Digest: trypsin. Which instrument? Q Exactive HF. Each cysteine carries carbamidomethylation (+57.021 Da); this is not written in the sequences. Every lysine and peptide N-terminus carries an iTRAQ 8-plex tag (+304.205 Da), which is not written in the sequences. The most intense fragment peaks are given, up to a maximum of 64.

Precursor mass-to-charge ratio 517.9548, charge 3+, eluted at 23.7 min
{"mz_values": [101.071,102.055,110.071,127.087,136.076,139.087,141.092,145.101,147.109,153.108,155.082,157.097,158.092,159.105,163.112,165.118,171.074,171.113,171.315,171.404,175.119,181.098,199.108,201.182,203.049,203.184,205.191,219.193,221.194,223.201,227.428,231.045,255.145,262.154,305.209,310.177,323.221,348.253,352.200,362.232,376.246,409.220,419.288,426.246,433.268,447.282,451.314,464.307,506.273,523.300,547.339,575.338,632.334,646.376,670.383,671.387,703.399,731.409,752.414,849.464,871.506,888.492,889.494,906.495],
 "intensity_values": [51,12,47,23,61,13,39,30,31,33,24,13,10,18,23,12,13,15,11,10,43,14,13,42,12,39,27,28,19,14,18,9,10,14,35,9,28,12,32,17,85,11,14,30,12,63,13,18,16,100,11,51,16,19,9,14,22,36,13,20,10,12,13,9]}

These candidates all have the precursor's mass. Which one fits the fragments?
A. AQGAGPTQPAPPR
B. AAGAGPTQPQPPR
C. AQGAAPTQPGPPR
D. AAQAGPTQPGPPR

Candidate D: AAQAGPTQPGPPR. b and y ions matched to peaks: 2 for A, 4 for B, 8 for C and 12 for D.

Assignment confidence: very strong
Ions assigned:
  101.071 imm Q
  158.092 y1-NH3
  175.119 y1
  255.145 y2-NH3
  262.154 y5++
  348.253 a1
  352.200 y3-NH3
  376.246 b1
  409.220 y4-NH3
  419.288 a2
  426.246 y4
  447.282 b2
  506.273 y5-NH3
  523.300 y5
  575.338 b3
  646.376 b4
  703.399 b5
  752.414 y7
  849.464 y8
  906.495 y9